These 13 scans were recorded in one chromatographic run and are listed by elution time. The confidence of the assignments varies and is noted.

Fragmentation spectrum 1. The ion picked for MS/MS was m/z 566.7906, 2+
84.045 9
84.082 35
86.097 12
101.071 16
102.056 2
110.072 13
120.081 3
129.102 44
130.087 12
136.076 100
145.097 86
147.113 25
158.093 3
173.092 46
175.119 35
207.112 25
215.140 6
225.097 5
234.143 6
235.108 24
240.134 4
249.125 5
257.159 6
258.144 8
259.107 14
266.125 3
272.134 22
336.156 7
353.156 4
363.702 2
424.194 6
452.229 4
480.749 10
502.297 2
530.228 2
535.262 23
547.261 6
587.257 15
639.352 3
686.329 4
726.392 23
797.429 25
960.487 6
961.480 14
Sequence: TAYASHQVQK
Conf.: confident, 99%
PTMs: none
Precursor error: -0.6 ppm
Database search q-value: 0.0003
Matched peaks: 84.05 -> Imm-Q-NH3 | 84.08 -> Imm-K-NH3 | 101.07 -> Imm-Q | 110.07 -> Imm-H | 129.10 -> y1-H2O | 130.09 -> y1-NH3 | 136.08 -> Imm-Y | 145.10 -> a2 | 147.11 -> y1 | 173.09 -> b2 | 207.11 -> int. AY-CO | 225.10 -> int. SH | 235.11 -> int. AY | 257.16 -> y2-H2O | 258.14 -> y2-NH3 | 266.13 -> int. HQ | 336.16 -> b3 | 353.16 -> int. SHQ | 363.70 -> y6++ | 424.19 -> int. ASHQ | 452.23 -> int. SHQV | 480.75 -> y8++ | 502.30 -> y4 | 639.35 -> y5 | 726.39 -> y6 | 797.43 -> y7 | 960.49 -> y8

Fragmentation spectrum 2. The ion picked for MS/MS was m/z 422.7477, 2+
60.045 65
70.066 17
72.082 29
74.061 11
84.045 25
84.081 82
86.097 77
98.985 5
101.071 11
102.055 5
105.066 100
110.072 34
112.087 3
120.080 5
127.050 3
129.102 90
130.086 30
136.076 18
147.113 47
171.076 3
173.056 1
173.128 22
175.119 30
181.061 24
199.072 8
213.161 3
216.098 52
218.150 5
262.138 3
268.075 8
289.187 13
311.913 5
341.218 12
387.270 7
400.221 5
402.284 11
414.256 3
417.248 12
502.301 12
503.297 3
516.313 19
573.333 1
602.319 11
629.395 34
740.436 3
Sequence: SQLVQAAK
Conf.: confident, 99%
PTMs: none
Precursor error: -0.7 ppm
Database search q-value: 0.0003
Matched peaks: 60.05 -> a1 | 72.08 -> Imm-V | 84.05 -> Imm-Q-NH3 | 84.08 -> Imm-K-NH3 | 86.10 -> Imm-L/I | 101.07 -> Imm-Q | 129.10 -> y1-H2O | 130.09 -> y1-NH3 | 147.11 -> y1 | 199.07 -> b2-NH3 | 213.16 -> int. LV | 216.10 -> b2 | 218.15 -> y2 | 289.19 -> y3 | 341.22 -> int. QLV | 400.22 -> y4-NH3 | 417.25 -> y4 | 516.31 -> y5 | 629.40 -> y6 | 740.44 -> y7-NH3

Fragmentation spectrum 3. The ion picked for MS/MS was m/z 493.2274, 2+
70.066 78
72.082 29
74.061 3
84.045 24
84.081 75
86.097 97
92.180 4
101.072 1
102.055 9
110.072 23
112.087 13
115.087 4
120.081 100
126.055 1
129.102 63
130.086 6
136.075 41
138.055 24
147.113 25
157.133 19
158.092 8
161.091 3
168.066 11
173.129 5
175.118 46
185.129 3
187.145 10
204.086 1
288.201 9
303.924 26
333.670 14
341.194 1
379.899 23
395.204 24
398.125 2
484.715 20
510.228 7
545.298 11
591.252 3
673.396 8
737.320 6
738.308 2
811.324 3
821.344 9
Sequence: unidentified

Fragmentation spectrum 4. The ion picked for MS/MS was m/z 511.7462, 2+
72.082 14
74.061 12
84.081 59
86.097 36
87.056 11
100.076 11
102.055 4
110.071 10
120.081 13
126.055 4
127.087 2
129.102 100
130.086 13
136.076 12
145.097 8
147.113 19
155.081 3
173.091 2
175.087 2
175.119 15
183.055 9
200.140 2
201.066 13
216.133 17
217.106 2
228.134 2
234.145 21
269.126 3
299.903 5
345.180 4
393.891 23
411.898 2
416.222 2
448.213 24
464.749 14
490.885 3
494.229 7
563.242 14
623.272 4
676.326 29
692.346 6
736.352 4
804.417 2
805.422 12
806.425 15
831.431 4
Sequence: ATNLEMESK
Conf.: fairly confident, 90%
PTMs: none
Precursor error: +2.8 ppm
Matched peaks: 74.06 -> Imm-T | 84.08 -> Imm-K-NH3 | 86.10 -> Imm-L/I | 87.06 -> Imm-N | 102.06 -> Imm-E | 129.10 -> y1-H2O | 130.09 -> y1-NH3 | 145.10 -> a2 | 147.11 -> y1 | 155.08 -> b2-H2O | 173.09 -> b2 | 216.13 -> y2-H2O | 234.15 -> y2 | 269.13 -> b3-H2O | 345.18 -> y3-H2O | 494.23 -> y4 | 623.27 -> y5 | 736.35 -> y6

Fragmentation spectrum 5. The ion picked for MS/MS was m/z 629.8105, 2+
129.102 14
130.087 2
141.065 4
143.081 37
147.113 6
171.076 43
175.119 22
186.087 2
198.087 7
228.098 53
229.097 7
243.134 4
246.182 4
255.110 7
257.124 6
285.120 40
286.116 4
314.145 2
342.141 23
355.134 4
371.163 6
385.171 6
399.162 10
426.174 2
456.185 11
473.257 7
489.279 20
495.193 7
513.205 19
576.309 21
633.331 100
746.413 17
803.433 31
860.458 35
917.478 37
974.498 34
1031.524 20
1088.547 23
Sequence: unassigned

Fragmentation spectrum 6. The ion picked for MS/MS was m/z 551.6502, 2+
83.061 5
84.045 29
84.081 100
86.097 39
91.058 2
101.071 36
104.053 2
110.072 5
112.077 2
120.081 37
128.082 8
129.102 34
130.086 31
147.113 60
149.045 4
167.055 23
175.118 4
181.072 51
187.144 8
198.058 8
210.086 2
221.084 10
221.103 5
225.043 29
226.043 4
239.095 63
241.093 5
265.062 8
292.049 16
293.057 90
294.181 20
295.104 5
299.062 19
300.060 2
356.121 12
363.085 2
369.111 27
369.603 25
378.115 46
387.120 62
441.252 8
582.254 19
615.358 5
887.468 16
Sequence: none found

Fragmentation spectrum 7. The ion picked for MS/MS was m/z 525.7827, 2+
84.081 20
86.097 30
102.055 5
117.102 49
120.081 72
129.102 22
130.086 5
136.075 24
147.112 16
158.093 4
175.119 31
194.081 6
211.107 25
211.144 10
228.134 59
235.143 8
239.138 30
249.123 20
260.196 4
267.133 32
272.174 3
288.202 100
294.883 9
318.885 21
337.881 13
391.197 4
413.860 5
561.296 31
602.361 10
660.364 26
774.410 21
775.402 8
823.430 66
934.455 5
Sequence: VQYVSADLR
Conf.: fairly confident, 90%
PTMs: none
Precursor error: +0.3 ppm
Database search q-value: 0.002
Matched peaks: 86.10 -> Imm-L/I | 136.08 -> Imm-Y | 158.09 -> y1-NH3 | 175.12 -> y1 | 211.11 -> b2-NH3 | 228.13 -> b2 | 288.20 -> y2 | 391.20 -> b3 | 561.30 -> y5 | 660.36 -> y6 | 823.43 -> y7 | 934.46 -> y8-NH3

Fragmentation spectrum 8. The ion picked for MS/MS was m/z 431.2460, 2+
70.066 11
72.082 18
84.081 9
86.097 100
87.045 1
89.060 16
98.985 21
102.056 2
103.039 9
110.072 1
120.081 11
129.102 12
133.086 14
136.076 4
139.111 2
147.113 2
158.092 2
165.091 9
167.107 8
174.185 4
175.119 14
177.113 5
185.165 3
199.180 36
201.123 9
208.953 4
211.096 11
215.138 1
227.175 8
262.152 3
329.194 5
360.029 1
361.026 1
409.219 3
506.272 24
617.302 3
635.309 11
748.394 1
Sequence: LIEPFSR
Conf.: fairly confident, 95%
PTMs: none
Precursor error: +2.1 ppm
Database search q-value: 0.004
Matched peaks: 70.07 -> Imm-P | 86.10 -> Imm-L/I | 102.06 -> Imm-E | 120.08 -> Imm-F | 158.09 -> y1-NH3 | 175.12 -> y1 | 199.18 -> a2 | 227.18 -> b2 | 262.15 -> y2 | 409.22 -> y3 | 506.27 -> y4 | 617.30 -> y5-H2O | 635.31 -> y5 | 748.39 -> y6

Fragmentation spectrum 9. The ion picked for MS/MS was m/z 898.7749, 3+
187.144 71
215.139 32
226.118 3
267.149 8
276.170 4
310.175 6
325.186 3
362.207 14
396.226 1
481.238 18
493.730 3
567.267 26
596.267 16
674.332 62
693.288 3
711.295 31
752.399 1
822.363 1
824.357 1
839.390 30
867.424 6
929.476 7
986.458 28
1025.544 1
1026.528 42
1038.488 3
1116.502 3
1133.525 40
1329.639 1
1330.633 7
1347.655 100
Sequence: unidentified

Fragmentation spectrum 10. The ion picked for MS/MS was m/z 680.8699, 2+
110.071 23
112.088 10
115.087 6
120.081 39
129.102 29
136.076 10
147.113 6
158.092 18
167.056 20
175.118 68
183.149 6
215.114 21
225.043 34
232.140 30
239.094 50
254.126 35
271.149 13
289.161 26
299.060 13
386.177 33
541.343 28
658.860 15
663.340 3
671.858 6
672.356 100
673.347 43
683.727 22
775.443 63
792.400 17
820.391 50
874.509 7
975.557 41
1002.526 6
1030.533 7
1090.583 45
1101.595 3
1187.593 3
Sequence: NRDTVSFPLVGR
Conf.: confident, 99%
PTMs: none
Precursor error: -0.5 ppm
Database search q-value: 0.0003
Protein: Nuclear transport factor 2 (NTF2) family protein (MUK11.15, Q9FMC7)
Protein positions: 141-152
Matched peaks: 112.09 -> Imm-R-NH3 | 120.08 -> Imm-F | 158.09 -> y1-NH3 | 175.12 -> y1 | 215.11 -> y2-NH3 | 232.14 -> y2 | 254.13 -> b2-NH3 | 271.15 -> b2 | 386.18 -> b3 | 541.34 -> y5 | 671.86 -> p-H2O++ | 672.36 -> p-NH3++ | 775.44 -> y7 | 792.40 -> a7 | 820.39 -> b7 | 874.51 -> y8 | 975.56 -> y9 | 1002.53 -> a9 | 1030.53 -> b9 | 1090.58 -> y10

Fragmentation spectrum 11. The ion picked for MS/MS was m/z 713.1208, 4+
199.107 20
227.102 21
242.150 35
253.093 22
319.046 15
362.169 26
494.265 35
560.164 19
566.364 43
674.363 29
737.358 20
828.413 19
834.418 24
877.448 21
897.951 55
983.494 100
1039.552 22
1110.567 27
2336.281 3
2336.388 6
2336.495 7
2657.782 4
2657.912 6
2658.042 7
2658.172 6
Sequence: VAAISGMAALGLGTYGAHVFKPENPSYK
Conf.: fairly confident, 90%
PTMs: none
Precursor error: -1.4 ppm
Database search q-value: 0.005
Matched peaks: 199.11 -> y3++ | 242.15 -> b3 | 494.27 -> y4 | 737.36 -> y6 | 834.42 -> y7 | 897.95 -> y16++ | 1039.55 -> y19++ | 1110.57 -> y21++

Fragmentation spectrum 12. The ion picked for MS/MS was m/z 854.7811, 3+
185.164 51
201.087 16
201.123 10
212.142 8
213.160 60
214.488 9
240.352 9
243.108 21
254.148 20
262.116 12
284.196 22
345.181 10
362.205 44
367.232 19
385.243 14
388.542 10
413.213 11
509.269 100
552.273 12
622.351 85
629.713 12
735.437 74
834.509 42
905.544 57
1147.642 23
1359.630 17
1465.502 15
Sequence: IVATLGGGTGC(+57.02)AEEVNQAVIIFNTK
Conf.: fairly confident, 90%
PTMs: carbamidomethylation on C11
Precursor error: +2.2 ppm
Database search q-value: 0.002
Matched peaks: 185.16 -> a2 | 201.09 -> int. AE | 213.16 -> b2 | 243.11 -> int. NQ | 262.12 -> int. FN | 284.20 -> b3 | 345.18 -> y3-NH3 | 362.21 -> y3 | 367.23 -> b4-H2O | 385.24 -> b4 | 413.21 -> int. VNQA | 509.27 -> y4 | 622.35 -> y5 | 735.44 -> y6 | 834.51 -> y7 | 905.54 -> y8 | 1147.64 -> y10

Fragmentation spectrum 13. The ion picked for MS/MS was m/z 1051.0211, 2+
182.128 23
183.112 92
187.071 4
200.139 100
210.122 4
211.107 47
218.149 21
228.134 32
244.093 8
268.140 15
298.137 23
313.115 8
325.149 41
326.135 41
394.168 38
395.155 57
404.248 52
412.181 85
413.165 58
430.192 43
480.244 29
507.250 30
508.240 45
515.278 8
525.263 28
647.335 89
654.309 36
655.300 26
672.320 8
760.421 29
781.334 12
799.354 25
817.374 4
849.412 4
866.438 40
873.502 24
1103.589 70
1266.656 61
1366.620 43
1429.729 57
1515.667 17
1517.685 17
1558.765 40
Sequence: QVDSIEYYTELINESVAK
Conf.: confident, 99%
PTMs: none
Precursor error: +0.6 ppm
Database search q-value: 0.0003
Matched peaks: 200.14 -> a2 | 210.12 -> b2-H2O | 211.11 -> b2-NH3 | 218.15 -> y2 | 228.13 -> b2 | 244.09 -> int. NE | 325.15 -> b3-H2O | 326.14 -> b3-NH3 | 404.25 -> y4 | 412.18 -> b4-H2O | 413.17 -> b4-NH3 | 430.19 -> b4 | 515.28 -> y5-H2O | 525.26 -> b5-H2O | 647.34 -> y6 | 654.31 -> b6-H2O | 672.32 -> b6 | 760.42 -> y7 | 817.37 -> b7-H2O | 873.50 -> y8 | 1103.59 -> y10 | 1266.66 -> y11 | 1429.73 -> y12 | 1558.77 -> y13

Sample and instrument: Sample origin: Arabidopsis thaliana. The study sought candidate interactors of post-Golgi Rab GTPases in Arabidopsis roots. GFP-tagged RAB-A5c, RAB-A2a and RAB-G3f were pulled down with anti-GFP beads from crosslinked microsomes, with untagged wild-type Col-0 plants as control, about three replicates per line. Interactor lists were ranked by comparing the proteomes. Recorded for this sample: strain: Col-0; material: roots; treatment: naphthyl acetic acid; dose: 5 µM; time: 3 days after treatment (17 days growth); medium: 0.3x Murashige and Skoog, 1% sucrose, liquid; extract: anti-GFP co-immunoprecipitation of crosslinked microsomes. enzyme=trypsin. The instrument in this experiment was Q Exactive.